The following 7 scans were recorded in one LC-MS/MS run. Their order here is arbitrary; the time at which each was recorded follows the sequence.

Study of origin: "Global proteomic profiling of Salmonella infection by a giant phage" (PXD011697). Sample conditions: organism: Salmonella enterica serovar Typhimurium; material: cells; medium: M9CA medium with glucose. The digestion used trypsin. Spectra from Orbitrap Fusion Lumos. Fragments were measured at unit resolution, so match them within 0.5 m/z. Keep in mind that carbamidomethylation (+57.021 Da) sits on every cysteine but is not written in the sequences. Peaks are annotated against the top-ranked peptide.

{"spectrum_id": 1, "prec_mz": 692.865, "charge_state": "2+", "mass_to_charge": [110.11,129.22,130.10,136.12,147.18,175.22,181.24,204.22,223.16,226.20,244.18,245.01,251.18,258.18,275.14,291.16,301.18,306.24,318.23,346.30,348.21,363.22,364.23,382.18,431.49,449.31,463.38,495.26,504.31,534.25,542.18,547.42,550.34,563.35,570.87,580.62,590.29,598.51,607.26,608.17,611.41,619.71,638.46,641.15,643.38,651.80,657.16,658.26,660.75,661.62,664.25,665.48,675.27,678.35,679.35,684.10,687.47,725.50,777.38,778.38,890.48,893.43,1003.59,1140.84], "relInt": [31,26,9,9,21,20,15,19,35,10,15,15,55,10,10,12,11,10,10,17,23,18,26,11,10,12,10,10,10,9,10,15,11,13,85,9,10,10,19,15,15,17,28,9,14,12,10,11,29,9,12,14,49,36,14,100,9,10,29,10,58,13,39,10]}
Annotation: immonium H (110.11) | y1 (147.18) | y2 (204.22) | b2 (245.01) | y3 (291.16) | y4 (348.21) | b3-H2O (364.23) | b3 (382.18) | y5 (449.31) | b4 (495.26) | y6 (550.34) | y12^2 (570.87) | b5-H2O or y7-NH3 (590.29) | y7 (607.26) | y8 (678.35) | parent-H2O^2 (684.10) | y9 (777.38) | y10 (890.48) | y11 (1003.59)
Candidate: M[+15.9949]PHLLVAGTTGSGK
Est. probability: 99%
Eluted at 46.1 min

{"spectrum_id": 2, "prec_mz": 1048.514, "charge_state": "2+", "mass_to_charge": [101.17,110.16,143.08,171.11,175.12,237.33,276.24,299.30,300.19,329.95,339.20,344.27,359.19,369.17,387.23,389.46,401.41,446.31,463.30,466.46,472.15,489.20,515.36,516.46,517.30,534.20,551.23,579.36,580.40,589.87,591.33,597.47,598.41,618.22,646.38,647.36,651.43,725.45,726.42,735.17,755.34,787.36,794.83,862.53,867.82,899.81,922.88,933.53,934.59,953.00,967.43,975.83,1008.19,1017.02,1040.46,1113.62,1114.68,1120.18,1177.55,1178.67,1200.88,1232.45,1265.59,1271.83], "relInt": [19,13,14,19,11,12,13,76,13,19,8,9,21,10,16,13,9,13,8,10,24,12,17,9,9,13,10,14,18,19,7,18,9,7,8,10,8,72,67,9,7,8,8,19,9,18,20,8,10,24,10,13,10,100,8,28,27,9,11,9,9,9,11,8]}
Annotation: immonium H (110.16) | a2 (143.08) | b2 (171.11) | b3 (299.30) | y3 (359.19) | b4 (446.31) | y4 (515.36) | b5 (517.30) | a6 (618.22) | b6 (646.38) | y6 (725.45) | y7 (862.53) | y8 (933.53) | y10 (1177.55) | y10 13C (1178.67)
Candidate: GLQFAEDASPM[+15.9949]AHPIRPDK
Est. probability: 99%
Eluted at 50.9 min

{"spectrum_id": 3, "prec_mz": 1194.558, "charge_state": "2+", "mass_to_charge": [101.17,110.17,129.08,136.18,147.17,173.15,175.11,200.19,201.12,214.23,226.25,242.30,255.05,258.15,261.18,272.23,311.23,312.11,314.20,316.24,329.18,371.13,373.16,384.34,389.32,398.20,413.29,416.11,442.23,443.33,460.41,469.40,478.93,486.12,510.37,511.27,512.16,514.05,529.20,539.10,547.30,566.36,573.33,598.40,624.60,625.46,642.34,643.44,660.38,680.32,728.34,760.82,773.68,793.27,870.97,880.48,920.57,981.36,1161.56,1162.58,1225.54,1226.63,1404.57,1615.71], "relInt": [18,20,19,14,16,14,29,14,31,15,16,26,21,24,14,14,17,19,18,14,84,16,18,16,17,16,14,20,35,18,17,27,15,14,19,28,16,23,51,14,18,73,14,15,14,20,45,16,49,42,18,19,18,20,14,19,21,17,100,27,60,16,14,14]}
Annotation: immonium Y (136.18) | a2 (173.15) | y1 (175.11) | b2 (201.12) | b3-H2O (311.23) | b3-NH3 (312.11) | b3 (329.18) | b4 (442.23) | y3 (469.40) | b5-H2O (511.27) | b5 (529.20) | y4 (566.36) | b6-H2O (642.34) | b6 (660.38) | y5 (680.32) | y6 (793.27) | y7 (880.48) | b8 (920.57) | y8 (981.36) | y10 (1225.54) | y10 13C (1226.63) | y13 (1615.71)
Candidate: AEQISMIFQDPM[+15.9949]TSLNPYMR
Est. probability: 99%
Eluted at 86.1 min

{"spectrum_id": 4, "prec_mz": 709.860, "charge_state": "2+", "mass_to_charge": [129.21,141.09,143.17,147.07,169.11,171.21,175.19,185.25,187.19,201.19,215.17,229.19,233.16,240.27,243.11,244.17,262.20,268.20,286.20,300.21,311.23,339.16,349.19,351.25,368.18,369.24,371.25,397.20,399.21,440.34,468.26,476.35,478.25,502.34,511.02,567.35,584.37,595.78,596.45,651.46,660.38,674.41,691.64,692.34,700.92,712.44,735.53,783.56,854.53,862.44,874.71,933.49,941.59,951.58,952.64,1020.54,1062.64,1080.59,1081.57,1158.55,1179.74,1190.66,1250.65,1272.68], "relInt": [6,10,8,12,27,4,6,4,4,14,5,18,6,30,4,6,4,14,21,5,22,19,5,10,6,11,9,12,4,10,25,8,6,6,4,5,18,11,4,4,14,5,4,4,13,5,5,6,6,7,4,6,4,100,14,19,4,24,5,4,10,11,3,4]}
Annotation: y1-H2O (129.21) | y1 (147.07) | a2 (201.19) | b2 (229.19) | y2-H2O (244.17) | y2 (262.20) | b3-H2O (268.20) | b3 (286.20) | y3 (349.19) | a4 (371.25) | b4 (399.21) | b5-H2O (468.26) | y4 (478.25) | y9^2 (511.02) | y10^2 (567.35) | y11^2 (595.78) | y12^2 (660.38) | parent-H2O^2 (700.92) | y7 (862.44) | y8 (933.49) | b9 (941.59) | y9 (1020.54) | y11 (1190.66) | b12 (1272.68)
Candidate: VEGISALRDESDK
Est. probability: 99%
Eluted at 48.4 min

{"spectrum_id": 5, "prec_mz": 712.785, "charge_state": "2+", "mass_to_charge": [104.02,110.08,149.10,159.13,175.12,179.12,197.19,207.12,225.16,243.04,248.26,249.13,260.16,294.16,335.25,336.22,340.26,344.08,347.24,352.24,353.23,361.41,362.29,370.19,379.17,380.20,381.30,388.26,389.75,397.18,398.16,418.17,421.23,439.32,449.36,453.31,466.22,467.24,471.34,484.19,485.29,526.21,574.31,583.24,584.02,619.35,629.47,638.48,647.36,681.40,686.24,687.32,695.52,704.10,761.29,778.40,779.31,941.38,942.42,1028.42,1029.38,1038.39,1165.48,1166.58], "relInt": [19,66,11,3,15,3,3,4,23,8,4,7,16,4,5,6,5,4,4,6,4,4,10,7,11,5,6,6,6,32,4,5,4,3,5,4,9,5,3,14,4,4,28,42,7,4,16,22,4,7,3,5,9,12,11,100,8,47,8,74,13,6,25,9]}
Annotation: immonium H (110.08) | immonium W (159.13) | y1 (175.12) | b2-NH3 (243.04) | b2 (260.16) | b3-H2O (379.17) | y5^2 (389.75) | b3 (397.18) | b3 13C (398.16) | b4-H2O (466.22) | y6^2 (471.34) | b4 (484.19) | b4 13C (485.29) | y8-H2O^2 (574.31) | y8^2 (583.24) | a5 (619.35) | y9-H2O^2 (638.48) | y4 (681.40) | parent-H2O^2 (704.10) | y5-NH3 (761.29) | y5 (778.40) | y5 13C (779.31) | y6 (941.38) | y6 13C (942.42) | y7 (1028.42) | y7 13C (1029.38) | y8 (1165.48) | y8 13C (1166.58)
Candidate: MQHSYPCCWR
Est. probability: 99%
Eluted at 43.8 min

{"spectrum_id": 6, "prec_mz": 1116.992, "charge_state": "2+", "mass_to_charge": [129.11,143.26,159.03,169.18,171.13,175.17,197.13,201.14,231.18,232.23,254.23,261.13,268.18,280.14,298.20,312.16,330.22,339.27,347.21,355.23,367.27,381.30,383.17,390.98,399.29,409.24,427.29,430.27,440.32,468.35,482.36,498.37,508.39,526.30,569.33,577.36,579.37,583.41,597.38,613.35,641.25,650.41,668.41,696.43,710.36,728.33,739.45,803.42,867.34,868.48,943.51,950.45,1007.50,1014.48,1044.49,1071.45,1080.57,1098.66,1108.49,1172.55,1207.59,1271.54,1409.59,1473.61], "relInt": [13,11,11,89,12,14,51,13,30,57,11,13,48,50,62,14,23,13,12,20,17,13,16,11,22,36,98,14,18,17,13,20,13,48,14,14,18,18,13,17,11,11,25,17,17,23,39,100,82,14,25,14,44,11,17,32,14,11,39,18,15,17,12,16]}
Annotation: a2 (143.26) | b2 (171.13) | y1 (175.17) | y2 (232.23) | b3 (268.18) | y3-NH3 (330.22) | a4 (339.27) | y3 (347.21) | b4 (367.27) | a5 (440.32) | b5 (468.35) | a6 (569.33) | b6-H2O (579.37) | b6 (597.38) | y5 (641.25) | a7 or y11^2 (668.41) | b7 (696.43) | y7 (867.34) | y7 13C (868.48) | y8 (1014.48) | y9 (1071.45) | y10 (1172.55)
Candidate: GLPVTEVSDYTGFPEM[+15.9949]M[+15.9949]DGR
Est. probability: 99%
Eluted at 70.9 min

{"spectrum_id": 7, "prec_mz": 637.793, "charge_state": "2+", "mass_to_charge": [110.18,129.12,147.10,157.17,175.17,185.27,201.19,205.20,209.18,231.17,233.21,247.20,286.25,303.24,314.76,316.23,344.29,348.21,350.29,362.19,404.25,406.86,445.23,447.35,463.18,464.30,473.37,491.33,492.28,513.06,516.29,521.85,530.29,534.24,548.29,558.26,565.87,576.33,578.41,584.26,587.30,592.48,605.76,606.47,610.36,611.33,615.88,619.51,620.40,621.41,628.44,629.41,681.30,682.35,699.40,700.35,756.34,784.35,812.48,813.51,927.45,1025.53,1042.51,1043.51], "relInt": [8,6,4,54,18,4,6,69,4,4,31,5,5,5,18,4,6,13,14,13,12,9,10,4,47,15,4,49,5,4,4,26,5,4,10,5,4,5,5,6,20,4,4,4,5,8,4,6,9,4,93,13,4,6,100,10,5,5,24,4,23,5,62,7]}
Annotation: immonium H (110.18) | y1-H2O (157.17) | y1 (175.17) | a2 (205.20) | b2 (233.21) | y2-NH3 (286.25) | y2 (303.24) | y5^2 (314.76) | b3 (348.21) | y6^2 (350.29) | y3 (404.25) | y7^2 (406.86) | b4-H2O (445.23) | b4 (463.18) | y4-H2O (473.37) | y4 (491.33) | y4 13C (492.28) | y9^2 (521.85) | a5 (548.29) | b5-H2O (558.26) | b5 (576.33) | y10^2 (587.30) | y5-H2O (610.36) | y5-NH3 (611.33) | y5 (628.44) | y5 13C (629.41) | y6-H2O (681.30) | y6-NH3 (682.35) | y6 (699.40) | y6 13C (700.35) | a7 (756.34) | b7 (784.35) | y7 (812.48) | y7 13C (813.51) | y8 (927.45) | y9-NH3 (1025.53) | y9 (1042.51) | y9 13C (1043.51)
Candidate: TMDDIAHSTQR
Est. probability: 99%
Eluted at 35.0 min